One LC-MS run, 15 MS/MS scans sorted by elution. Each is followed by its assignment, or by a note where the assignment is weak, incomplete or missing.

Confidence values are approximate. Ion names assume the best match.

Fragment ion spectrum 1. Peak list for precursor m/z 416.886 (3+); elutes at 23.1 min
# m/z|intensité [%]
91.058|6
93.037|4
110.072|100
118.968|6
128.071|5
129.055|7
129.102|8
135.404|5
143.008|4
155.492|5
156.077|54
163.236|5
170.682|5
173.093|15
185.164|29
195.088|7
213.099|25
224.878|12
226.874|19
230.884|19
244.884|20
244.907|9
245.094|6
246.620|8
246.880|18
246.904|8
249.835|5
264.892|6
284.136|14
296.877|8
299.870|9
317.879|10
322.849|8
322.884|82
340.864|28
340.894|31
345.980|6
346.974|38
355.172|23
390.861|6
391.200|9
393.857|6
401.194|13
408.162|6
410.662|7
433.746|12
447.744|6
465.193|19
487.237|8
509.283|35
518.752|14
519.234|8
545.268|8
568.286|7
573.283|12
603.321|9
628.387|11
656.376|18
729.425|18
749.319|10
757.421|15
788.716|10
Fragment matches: 156.077 y1, 213.099 y2, 284.136 y3, 355.172 y4, 246.620 y5^2, 518.752 y10^2, 568.286 y11^2, 656.376 b6, 757.421 b7, 447.744 b8^2, 195.088 y2-18, 185.164 a2, 729.425 a7, 110.072 imm. H
Possible identities:
- LVARSETHAAGH | confident, 99%

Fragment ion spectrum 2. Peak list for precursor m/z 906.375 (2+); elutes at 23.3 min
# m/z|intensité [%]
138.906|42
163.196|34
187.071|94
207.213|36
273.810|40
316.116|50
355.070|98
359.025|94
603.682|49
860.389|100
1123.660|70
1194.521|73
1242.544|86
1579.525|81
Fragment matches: 860.389 y10, 1194.521 y14, 187.071 b2, 316.116 b3
Possible identities:
- GEEASGSGGGYGGGSGKSSHS | tentative, 60%

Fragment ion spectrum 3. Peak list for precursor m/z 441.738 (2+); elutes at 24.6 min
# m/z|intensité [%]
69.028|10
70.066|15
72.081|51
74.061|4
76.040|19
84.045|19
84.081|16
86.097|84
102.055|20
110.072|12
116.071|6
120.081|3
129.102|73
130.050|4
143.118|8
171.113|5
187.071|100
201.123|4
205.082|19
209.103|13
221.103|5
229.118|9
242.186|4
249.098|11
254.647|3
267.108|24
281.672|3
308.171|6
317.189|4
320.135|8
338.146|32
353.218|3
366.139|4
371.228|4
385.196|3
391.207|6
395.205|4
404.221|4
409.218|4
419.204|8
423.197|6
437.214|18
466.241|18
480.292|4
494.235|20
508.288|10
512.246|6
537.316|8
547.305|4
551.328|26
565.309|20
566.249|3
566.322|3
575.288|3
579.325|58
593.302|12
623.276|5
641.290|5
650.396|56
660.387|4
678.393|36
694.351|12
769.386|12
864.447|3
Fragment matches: 76.040 y1, 205.082 y2, 512.246 y5, 641.290 y6, 769.386 y7, 385.196 y7^2, 242.186 b2, 371.228 b3, 508.288 b4, 254.647 b4^2, 579.325 b5, 678.393 b6, 404.221 b7^2, 187.071 y2-18, 494.235 y5-18, 623.276 y6-18, 353.218 b3-18, 660.387 b6-18, 480.292 a4, 551.328 a5, 650.396 a6, 143.118 internal AV-28, 171.113 internal AV, 201.123 internal VE-28, 209.103 internal HA, 229.118 internal VE, 249.098 internal EH-18, 267.108 internal EH, 308.171 internal HAV, 320.135 internal EHA-18, 338.146 internal EHA, 395.205 internal KEH, 437.214 internal EHAV, 466.241 internal KEHA, 72.081 imm. V, 84.045 imm. E-18, 84.081 imm. K-17, 86.097 imm. L/I, 102.055 imm. E, 110.072 imm. H
Possible identities:
- LKEHAVEG | confident, 99%

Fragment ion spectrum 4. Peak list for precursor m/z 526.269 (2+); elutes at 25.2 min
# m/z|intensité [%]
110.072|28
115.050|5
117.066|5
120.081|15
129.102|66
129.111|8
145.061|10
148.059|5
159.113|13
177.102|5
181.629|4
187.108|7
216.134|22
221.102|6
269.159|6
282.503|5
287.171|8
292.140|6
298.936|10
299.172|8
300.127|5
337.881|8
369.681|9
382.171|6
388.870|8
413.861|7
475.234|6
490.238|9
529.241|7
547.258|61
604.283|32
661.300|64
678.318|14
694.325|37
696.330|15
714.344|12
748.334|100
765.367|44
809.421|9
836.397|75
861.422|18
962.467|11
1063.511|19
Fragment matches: 490.238 y6, 547.258 y7, 694.325 y8, 765.367 y9, 836.397 y10, 216.134 b2, 287.171 b3, 529.241 y7-18, 748.334 y9-17, 269.159 b3-18, 115.050 internal GG, 117.066 internal GS-28, 145.061 internal GS, 120.081 imm. F
Possible identities:
- SKAAFGGSGGRG | fairly confident, 90%

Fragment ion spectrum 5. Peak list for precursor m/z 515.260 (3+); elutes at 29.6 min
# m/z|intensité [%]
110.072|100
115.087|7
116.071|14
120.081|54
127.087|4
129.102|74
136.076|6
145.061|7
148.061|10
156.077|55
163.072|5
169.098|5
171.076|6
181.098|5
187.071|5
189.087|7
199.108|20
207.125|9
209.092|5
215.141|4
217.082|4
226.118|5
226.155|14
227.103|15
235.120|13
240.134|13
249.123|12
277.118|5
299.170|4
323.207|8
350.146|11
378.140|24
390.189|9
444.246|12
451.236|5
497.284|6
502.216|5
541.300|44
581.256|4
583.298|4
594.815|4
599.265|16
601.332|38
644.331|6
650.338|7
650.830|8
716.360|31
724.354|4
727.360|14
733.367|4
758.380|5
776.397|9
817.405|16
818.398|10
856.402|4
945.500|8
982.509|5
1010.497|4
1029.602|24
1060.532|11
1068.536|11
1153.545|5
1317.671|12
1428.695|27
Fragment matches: 116.071 y1, 601.332 y5, 716.360 y6, 817.405 y7, 945.500 y8, 1060.532 y9, 594.815 y10^2, 1317.671 y11, 227.103 b2, 599.265 b5, 727.360 b6, 650.338 b11^2, 1428.695 b12, 650.830 y11-17^2, 209.092 b2-18, 581.256 b5-18, 199.108 a2, 502.216 internal EEKD
Possible identities:
- PEEKDKTDSLREP | confident, 99%

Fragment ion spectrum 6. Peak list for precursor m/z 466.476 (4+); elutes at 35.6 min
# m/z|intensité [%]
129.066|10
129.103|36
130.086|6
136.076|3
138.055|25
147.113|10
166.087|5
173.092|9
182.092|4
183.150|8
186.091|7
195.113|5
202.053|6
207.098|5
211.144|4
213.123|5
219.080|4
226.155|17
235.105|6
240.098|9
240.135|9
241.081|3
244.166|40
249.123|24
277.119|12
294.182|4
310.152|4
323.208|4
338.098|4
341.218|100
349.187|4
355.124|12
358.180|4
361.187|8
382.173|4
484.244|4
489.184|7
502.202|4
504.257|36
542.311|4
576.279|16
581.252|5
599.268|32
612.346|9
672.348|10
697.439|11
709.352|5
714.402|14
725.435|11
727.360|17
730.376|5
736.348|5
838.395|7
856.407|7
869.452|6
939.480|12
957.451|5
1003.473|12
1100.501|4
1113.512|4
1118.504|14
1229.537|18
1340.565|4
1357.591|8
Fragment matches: 147.113 y1, 244.166 y2, 341.218 y3, 939.480 y8, 672.348 y11^2, 277.119 b2, 129.103 y1-18, 130.086 y1-17, 226.155 y2-18, 323.208 y3-18, 249.123 a2, 484.244 internal PKEE, 599.268 internal PKEED
Possible identities:
- FEQDFEKPKEEDPPK | fairly confident, 90%

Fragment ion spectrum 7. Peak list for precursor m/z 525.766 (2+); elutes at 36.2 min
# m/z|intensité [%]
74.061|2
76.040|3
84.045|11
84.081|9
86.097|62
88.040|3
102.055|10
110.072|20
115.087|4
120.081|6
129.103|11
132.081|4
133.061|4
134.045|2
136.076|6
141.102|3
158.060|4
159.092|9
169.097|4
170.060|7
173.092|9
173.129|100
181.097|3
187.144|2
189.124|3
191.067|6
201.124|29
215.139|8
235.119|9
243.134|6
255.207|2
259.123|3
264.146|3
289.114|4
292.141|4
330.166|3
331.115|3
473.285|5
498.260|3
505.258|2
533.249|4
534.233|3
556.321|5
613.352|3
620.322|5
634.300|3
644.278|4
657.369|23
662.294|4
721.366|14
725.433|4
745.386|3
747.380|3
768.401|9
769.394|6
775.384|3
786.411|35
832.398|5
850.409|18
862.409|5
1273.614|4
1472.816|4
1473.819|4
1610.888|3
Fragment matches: 76.040 y1, 189.124 y2, 473.285 y4, 620.322 y5, 721.366 y6, 850.409 y7, 201.124 b2, 330.166 b3, 862.409 b7, 556.321 y5-64, 657.369 y6-64, 786.411 y7-64, 832.398 y7-18, 173.129 a2, 215.139 internal LE-28, 243.134 internal LE, 533.249 internal TM[Oxidation]RQ, 534.233 internal ETM[Oxidation]R, 74.061 imm. T, 84.045 imm. E-18, 86.097 imm. L/I, 102.055 imm. E
Possible identities:
- SLETM[Oxidation]RQLG | confident, 99%

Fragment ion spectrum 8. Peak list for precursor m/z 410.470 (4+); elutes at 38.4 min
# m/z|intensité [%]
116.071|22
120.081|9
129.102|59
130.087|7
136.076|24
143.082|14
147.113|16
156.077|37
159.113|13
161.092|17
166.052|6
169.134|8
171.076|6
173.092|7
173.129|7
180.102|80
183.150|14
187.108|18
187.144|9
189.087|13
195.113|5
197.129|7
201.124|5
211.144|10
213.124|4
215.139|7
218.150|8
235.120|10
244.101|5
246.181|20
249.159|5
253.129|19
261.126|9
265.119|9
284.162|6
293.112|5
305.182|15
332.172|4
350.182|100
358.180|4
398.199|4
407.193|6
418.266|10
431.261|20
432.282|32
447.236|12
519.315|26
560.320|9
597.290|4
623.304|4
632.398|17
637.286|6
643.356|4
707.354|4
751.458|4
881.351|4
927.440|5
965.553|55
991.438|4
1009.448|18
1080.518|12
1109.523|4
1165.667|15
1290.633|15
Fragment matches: 147.113 y1, 246.181 y2, 173.129 y3^2, 432.282 y4, 407.193 b3, 637.286 b5, 1009.448 b8, 129.102 y1-18, 130.087 y1-17, 991.438 b8-18, 136.076 imm. Y
Possible identities:
- KYDTEKEDVVSVVK | confident, 99%

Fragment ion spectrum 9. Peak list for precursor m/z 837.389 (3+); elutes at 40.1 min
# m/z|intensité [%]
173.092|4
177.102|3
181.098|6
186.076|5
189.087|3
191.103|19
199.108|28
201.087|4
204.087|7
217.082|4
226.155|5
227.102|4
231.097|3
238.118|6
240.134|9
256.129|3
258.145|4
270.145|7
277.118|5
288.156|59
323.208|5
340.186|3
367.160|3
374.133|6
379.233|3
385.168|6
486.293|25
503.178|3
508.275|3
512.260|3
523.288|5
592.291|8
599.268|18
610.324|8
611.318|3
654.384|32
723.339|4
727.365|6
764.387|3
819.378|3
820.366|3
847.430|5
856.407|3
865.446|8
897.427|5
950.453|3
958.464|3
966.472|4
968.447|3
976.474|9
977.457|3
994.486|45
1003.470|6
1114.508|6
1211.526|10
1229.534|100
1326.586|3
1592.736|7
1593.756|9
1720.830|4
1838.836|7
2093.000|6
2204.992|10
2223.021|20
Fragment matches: 191.103 y2, 288.156 y3, 374.133 b3, 503.178 b4, 1114.508 b9, 1229.534 b10, 1326.586 b11, 1838.836 b16, 968.447 b17^2, 2223.021 b20, 173.092 y2-18, 270.145 y3-18, 1211.526 b10-18, 2204.992 b20-18, 181.098 internal PT-18, 189.087 internal ES-28, 199.108 internal PT, 201.087 internal AE, 217.082 internal ES, 226.155 internal KP, 227.102 internal EP, 231.097 internal TE, 238.118 internal PGT-18, 240.134 internal EK-18, 256.129 internal PGT, 258.145 internal EK, 277.118 internal FE, 323.208 internal PPK, 523.288 internal PPKAE, 599.268 internal PKEED, 610.324 internal PPKAES
Possible identities:
- [Gln->pyro-Glu]-QDFEKPKEEDPPKAESPGTEPTA | fairly confident, 90%

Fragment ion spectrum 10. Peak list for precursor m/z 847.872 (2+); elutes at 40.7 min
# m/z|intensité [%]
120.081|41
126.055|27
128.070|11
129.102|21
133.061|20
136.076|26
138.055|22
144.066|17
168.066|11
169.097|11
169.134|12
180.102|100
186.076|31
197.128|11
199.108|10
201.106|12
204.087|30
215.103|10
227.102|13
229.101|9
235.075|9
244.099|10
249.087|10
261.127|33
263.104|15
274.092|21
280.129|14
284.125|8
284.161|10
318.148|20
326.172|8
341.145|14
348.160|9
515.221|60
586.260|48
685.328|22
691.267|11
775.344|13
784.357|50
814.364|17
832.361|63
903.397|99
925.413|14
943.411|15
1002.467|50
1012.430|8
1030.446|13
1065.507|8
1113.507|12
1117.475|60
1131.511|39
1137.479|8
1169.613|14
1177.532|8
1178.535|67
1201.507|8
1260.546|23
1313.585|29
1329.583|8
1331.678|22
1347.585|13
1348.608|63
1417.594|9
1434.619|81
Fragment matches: 318.148 y3, 775.344 y7, 832.361 y8, 903.397 y9, 1002.467 y10, 1131.511 y11, 1260.546 y12, 1347.585 y13, 1434.619 y14, 261.127 b2, 348.160 b3, 1113.507 y11-18, 1329.583 y13-18, 1417.594 y14-17, 197.128 b2-64, 284.161 b3-64
Possible identities:
- IM[Oxidation]SSEEVAGGREDPMA | confident, 99%

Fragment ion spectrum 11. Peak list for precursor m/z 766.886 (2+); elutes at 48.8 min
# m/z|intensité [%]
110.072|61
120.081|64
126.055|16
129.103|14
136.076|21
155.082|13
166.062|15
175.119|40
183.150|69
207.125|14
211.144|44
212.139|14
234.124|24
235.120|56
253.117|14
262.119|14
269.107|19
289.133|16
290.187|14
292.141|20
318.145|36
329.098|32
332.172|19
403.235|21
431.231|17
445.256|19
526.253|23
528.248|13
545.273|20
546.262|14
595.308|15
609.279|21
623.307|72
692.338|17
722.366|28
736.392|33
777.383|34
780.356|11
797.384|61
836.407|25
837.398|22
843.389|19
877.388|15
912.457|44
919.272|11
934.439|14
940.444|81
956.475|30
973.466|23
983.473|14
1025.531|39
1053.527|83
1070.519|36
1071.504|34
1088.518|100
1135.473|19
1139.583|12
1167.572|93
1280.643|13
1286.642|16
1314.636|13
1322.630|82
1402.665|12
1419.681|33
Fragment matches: 253.117 y2, 797.384 y7, 934.439 y8, 1088.518 y10, 1322.630 y12, 1419.681 y13, 211.144 b2, 445.256 b4, 736.392 b7, 1053.527 b10, 780.356 y7-17, 1402.665 y13-17, 290.187 b3-18, 183.150 a2, 1025.531 a10, 155.082 internal PG, 207.125 internal PH-28, 234.124 internal NF-28, 235.120 internal PH, 262.119 internal NF, 292.141 internal HPG, 318.145 internal PGY, 332.172 internal PPH, 431.231 internal PGYI, 526.253 internal PHPGH, 545.273 internal PGYIN, 609.279 internal PGHPGY, 623.307 internal PPHPGH, 692.338 internal PGYINF, 110.072 imm. H, 120.081 imm. F, 136.076 imm. Y
Possible identities:
- LPPHPGHPGYINFS | confident, 98%

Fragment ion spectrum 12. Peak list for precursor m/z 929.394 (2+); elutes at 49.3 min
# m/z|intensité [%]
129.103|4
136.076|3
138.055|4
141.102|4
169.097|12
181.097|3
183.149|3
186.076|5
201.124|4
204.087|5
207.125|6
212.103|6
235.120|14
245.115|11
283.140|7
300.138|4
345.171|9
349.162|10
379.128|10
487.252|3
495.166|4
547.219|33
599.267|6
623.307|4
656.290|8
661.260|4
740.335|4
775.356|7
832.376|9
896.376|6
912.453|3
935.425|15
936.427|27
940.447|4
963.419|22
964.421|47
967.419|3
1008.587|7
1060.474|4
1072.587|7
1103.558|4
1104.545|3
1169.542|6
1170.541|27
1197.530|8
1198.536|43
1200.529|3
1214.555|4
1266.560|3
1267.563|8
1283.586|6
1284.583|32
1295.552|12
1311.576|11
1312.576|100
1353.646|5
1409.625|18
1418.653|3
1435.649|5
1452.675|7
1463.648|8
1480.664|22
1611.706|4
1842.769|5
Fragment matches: 379.128 y4, 547.219 y6, 661.260 y7, 345.171 b3, 775.356 b7, 832.376 b8, 963.419 b9, 1060.474 b10, 1197.530 b11, 599.267 b11^2, 1311.576 b12, 656.290 b12^2, 740.335 b14^2, 935.425 a9, 1169.542 a11, 1283.586 a12
Possible identities:
- GMRPGFEGMPHNPAMGGD | fairly confident, 90%

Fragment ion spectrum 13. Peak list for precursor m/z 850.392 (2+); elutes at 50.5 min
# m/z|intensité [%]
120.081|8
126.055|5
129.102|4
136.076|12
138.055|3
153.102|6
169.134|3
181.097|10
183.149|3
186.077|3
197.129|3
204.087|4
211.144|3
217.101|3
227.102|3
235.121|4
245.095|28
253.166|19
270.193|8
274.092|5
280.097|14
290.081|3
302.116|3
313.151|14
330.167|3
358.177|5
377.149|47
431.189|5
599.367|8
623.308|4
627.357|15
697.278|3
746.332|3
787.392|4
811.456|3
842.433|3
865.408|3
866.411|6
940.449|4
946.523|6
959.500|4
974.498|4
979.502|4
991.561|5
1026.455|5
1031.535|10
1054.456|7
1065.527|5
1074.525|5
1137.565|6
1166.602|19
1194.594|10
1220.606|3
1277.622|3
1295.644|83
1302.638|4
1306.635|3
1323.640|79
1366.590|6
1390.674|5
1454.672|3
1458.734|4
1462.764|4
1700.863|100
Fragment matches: 280.097 y3, 377.149 y4, 270.193 b2, 627.357 b5, 1031.535 b9, 1194.594 b10, 1323.640 b11, 313.151 y4-64, 1366.590 y13-64, 253.166 b2-17, 599.367 a5, 1166.602 a10, 1295.644 a11, 302.116 internal PM[Oxidation]G, 358.177 internal PPY, 697.278 internal PSYGYE, 136.076 imm. Y
Possible identities:
- IRPPYPSYGYEPM[Oxidation]GG | confident, 99%

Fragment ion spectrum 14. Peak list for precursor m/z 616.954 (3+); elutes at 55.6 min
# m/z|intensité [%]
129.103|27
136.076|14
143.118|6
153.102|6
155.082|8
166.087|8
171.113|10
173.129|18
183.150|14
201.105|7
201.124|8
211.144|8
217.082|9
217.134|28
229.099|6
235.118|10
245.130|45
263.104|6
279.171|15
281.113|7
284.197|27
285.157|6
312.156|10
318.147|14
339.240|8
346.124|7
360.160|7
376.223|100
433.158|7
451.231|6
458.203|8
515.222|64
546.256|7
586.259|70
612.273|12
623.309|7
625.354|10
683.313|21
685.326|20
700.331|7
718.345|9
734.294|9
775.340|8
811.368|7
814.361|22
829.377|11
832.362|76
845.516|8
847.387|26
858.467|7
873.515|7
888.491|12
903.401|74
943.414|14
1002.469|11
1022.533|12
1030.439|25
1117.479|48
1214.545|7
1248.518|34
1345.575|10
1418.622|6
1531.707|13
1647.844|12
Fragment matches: 318.147 y3, 775.340 y7, 832.362 y8, 903.401 y9, 1002.469 y10, 171.113 b2, 284.197 b3, 718.345 b7, 847.387 b8, 1531.707 b15, 153.102 b2-18, 700.331 b7-18, 829.377 b8-18, 143.118 a2, 285.157 internal VAGG, 346.124 internal SEE, 433.158 internal SSEE, 458.203 internal GRED
Possible identities:
- LGIMSSEEVAGGREDPMA | fairly confident, 90%

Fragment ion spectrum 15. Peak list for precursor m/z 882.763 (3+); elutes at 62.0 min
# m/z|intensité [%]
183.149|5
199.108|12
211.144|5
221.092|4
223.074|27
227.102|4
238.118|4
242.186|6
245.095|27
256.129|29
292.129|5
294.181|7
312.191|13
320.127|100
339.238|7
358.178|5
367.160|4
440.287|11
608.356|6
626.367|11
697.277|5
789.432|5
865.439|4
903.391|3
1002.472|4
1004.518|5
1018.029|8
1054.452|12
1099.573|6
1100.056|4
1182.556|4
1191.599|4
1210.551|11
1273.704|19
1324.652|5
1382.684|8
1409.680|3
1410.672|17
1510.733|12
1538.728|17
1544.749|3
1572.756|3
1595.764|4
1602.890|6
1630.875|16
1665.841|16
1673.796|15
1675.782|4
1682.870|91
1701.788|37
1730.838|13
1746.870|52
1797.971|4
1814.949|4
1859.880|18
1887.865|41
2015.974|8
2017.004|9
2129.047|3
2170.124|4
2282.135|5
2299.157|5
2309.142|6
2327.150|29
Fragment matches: 223.074 y2, 320.127 y3, 199.108 b2, 312.191 b3, 440.287 b4, 626.367 b5, 789.432 b6, 1004.518 b8, 1273.704 b10, 1630.875 b13, 1814.949 b15, 1018.029 b17^2, 2327.150 b19, 256.129 y3-64, 294.181 b3-18, 608.356 b5-18, 2309.142 b19-18, 2299.157 a19, 339.238 internal PLK, 358.178 internal PPY, 697.277 internal PSYGYE
Possible identities:
- TPLKWYQSIRPPYPSYGYEPM[Oxidation]G | confident, 99%

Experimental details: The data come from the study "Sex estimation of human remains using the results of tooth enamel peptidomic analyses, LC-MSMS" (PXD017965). Organism: Homo sapiens. The study tests whether LC-MS/MS peptidomics of tooth enamel can estimate the sex of human remains by detecting X- and Y-chromosome amelogenin peptides. Teeth from 23 individuals of different archaeological age, preservation state and tooth generation (deciduous and permanent) were acid-etched and analysed. Two teeth were etched three times in succession; the others were etched once. No protease step here; the peptides were measured undigested. MS instrument: Q Exactive.